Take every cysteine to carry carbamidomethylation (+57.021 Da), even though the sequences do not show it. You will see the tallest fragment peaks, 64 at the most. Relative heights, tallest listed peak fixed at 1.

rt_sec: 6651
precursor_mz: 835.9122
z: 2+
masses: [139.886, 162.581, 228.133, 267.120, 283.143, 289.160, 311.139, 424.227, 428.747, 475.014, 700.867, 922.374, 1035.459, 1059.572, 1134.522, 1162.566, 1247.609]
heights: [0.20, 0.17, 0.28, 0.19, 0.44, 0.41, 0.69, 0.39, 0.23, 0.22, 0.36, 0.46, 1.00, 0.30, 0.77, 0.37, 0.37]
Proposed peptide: FYLIVIECTQDNR
Confidence in the match: 99%
Other possibilities: nothing close
Modified residues: only the fixed ones; Elemental formula: C74H115N19O23S; Share of listed intensity explained: 66%; Backbone bonds with an ion: 6 of 12; Protein: DmX-like protein 1 (DMXL1, Q9Y485); Location: 867-879; Species: Homo sapiens; Measured neutral mass: 1669.810 Da; Stretches of unproven order: F1-Y2, E7-D11, N12-R13
Labelled peaks: 289.160 (y2), 922.374 (y7), 1035.459 (y8), 1134.522 (y9), 1247.609 (y10), 311.139 (b2), 424.227 (b3), 283.143 (a2)

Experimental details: Sampled organism(s): Homo sapiens. Sample details: material: retinal pigment epithelium, organelle-enriched fraction; clinical group: early AMD (Minnesota Grading System stage 2). Protein digestion was performed with trypsin. Instrument: Orbitrap Fusion Lumos.